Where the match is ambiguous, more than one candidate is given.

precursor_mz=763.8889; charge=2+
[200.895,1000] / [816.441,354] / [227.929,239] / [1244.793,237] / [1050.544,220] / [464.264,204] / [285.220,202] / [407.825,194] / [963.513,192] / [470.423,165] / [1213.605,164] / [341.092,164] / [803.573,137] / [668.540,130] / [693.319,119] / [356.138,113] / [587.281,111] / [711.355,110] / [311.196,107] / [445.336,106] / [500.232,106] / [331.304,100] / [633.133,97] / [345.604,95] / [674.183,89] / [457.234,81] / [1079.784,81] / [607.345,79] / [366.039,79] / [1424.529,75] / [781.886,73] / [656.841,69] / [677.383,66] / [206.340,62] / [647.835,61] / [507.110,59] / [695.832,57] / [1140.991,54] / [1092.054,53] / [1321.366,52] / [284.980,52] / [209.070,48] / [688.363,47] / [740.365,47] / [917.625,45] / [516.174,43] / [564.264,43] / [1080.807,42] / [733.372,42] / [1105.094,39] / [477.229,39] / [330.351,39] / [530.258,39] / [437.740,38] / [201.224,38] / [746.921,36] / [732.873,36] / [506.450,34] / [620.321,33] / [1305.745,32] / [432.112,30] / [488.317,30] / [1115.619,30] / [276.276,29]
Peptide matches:
#1 DVVYSFPVTVTN(+0.98)GK, moderate, 65%
#2 other, very low, 35%
Annotated peaks:
ion	m/z
b4	477.229
b5	564.264
y6	620.321
y12-H2O(2+)	647.835
y12(2+)	656.841
b6-H2O	693.319
y8	816.441
y9	963.513
y10	1050.544
y11	1213.605

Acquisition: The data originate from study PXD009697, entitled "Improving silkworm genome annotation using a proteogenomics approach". Source species: Bombyx mori. The peptides result from digestion with trypsin. The experiment used LTQ Orbitrap as its mass spectrometer.